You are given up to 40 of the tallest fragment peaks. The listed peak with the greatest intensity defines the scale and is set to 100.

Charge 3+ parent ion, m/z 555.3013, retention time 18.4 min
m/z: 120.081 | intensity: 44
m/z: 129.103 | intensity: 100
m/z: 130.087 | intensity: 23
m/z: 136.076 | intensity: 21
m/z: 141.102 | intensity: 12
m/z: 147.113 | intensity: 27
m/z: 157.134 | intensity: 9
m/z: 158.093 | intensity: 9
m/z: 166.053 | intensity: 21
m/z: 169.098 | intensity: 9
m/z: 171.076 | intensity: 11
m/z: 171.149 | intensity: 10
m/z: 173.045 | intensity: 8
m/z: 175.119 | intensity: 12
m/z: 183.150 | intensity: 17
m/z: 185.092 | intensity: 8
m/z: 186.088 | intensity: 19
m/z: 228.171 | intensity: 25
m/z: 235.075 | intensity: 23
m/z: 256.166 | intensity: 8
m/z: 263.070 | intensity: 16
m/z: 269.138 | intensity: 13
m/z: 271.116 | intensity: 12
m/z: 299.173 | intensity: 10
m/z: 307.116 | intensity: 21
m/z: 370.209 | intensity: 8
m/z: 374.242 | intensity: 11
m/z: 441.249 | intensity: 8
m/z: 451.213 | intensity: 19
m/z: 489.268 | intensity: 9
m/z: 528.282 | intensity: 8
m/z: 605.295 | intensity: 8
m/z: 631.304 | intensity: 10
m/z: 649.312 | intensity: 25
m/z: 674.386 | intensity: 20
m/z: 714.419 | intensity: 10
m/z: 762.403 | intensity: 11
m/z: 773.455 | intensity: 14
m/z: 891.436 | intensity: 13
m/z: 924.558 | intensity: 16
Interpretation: RYMPTIEVGKDGGLK [firm, 99%]
Mods: none
Molecular formula: C73H122N20O22S
Precursor mass error: +3.4 ppm
Backbone bonds with an ion: 8 of 14
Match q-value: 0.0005
Taxon: Nitrospira moscoviensis
Order taken from the database: R1-M3, P4-T5, G9-K10, G12-L14
Peak assignments: y1-H2O = 129.10, y1 = 147.11, b5 = 649.31, y1-NH3 = 130.09, Imm-Y = 136.08, y7 = 674.39, b3 = 451.21, y8 = 773.46, b7 = 891.44, y4 = 374.24, b6 = 762.40, b5-H2O = 631.30, y5 = 489.27

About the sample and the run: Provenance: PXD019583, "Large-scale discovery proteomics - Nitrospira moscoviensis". Organism of origin: Nitrospira moscoviensis. Soluble proteins: bead/sonication lysis, TCA precipitation, urea, DTT/IAM, trypsin, high pH RP fractionation (8 fractions). Membranes: French press, ultracentrifugation, DDM solubilisation, LysC/trypsin/chymotrypsin digests, Oasis HLB. Nano-LC DDA on Q Exactive Plus, duplicate injections. Sample details: strain: M-1; genome: NZ_CP011801.1; material: cells; medium: NOB mineral salts medium with nitrite; setting: membrane bioreactor, steady state; extract: membrane protein fraction (DDM solubilised). The enzyme used for digestion was trypsin.